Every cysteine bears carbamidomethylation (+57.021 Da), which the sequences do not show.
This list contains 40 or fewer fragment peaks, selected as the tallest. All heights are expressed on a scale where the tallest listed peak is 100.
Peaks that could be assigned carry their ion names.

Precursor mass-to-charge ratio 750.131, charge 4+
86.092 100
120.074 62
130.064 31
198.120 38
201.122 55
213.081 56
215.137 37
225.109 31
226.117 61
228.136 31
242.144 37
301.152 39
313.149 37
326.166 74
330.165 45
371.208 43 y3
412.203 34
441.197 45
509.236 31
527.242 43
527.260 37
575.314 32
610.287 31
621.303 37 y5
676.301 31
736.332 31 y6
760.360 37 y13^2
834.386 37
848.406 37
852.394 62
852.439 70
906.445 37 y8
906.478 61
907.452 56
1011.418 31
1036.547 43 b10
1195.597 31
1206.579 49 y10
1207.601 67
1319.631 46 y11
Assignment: ALPQSVDPLDIETVEAINWGLDSYSHK (probable, 90%)
Mods: none | Chemical formula: C134H205N33O45 | Theoretical neutral mass: 2996.4767 Da | Explained intensity: 18% | Backbone bonds with an ion: 8 of 26 | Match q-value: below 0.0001 | Species: Homo sapiens | Precursor neutral mass: 2996.495 Da

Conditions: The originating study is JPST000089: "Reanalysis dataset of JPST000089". The biological source of the sample is Homo sapiens. The sample: strain: TIG-120; material: dermal fibroblast cells. Protein cleavage by trypsin. Note that the instrument was TripleTOF 5600.